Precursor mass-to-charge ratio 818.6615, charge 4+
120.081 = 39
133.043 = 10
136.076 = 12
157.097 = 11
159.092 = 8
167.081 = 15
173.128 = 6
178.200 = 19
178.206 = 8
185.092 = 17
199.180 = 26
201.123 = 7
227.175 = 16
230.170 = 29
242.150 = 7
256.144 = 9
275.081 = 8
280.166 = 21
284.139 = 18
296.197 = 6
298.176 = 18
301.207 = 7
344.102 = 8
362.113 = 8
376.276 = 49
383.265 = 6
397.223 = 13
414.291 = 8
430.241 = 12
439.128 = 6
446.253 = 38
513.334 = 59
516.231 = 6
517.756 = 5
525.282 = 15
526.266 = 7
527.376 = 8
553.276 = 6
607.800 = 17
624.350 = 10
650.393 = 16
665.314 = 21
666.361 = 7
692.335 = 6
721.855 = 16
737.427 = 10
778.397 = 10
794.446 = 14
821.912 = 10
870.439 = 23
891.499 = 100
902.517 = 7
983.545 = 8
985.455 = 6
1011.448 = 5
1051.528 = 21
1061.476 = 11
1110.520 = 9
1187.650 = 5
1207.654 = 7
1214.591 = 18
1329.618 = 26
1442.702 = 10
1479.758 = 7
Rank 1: ILSSPWLQVC[Carbamidomethyl]NSFPSLIDYC[Carbamidomethyl]PGSHHK[TMT6plex] (0.99)
Modifications: carbamidomethylation on C10, carbamidomethylation on C20 and a TMT 6/10/11-plex tag on K26 | Elemental formula: C145[13C]4H224N37[15N]O41S2 | Calculated monoisotopic mass: 3270.6157 Da | Matched intensity: 85% | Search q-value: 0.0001 | Neutral mass: 3270.617 Da | Residues whose order the peaks leave open: S3-F13
Ion assignments: 120.081 -> Imm-F; 133.043 -> Imm-C(cam); 136.076 -> Imm-Y; 157.097 -> int. SP-28; 159.092 -> Imm-W; 167.081 -> int. SP-18; 173.128 -> int. LS-28; 185.092 -> int. SP; 199.180 -> a2; 201.123 -> int. LS; 227.175 -> b2; 230.170 -> intact tag; 242.150 -> int. LQ; 256.144 -> int. PW-28; 275.081 -> int. C[Carbamidomethyl]N; 280.166 -> int. PSL-18; 284.139 -> int. PW; 296.197 -> b3-18; 298.176 -> int. PSL; 344.102 -> int. C[Carbamidomethyl]NS-18; 362.113 -> int. C[Carbamidomethyl]NS; 376.276 -> y1; 397.223 -> int. PWL; 439.128 -> int. DYC[Carbamidomethyl]; 446.253 -> y6(2+); 513.334 -> y2; 516.231 -> int. PGSHH; 517.756 -> y7-17(2+); 525.282 -> int. PWLQ; 526.266 -> y7(2+); 607.800 -> y8(2+); 624.350 -> int. PWLQV; 650.393 -> y3; 665.314 -> y9(2+); 666.361 -> b6-18; 721.855 -> y10(2+); 737.427 -> y4; 778.397 -> y11(2+); 794.446 -> y5; 821.912 -> y12(2+); 870.439 -> y13(2+); 891.499 -> y6; 1051.528 -> y7; 1214.591 -> y8; 1329.618 -> y9; 1442.702 -> y10

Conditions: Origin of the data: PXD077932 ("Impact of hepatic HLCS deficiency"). Species of origin: Mus musculus. Experimental condition: run type: fraction series; material: liver; genotype: Hlcs floxed; time: 24 h fasted; tmt mix: eGFP-injected control and iCre-injected Hlcs liver knockout; fraction: 11. Proteins were subjected to digestion with trypsin. Instrument = Orbitrap Fusion Lumos; fragmentation = HCD.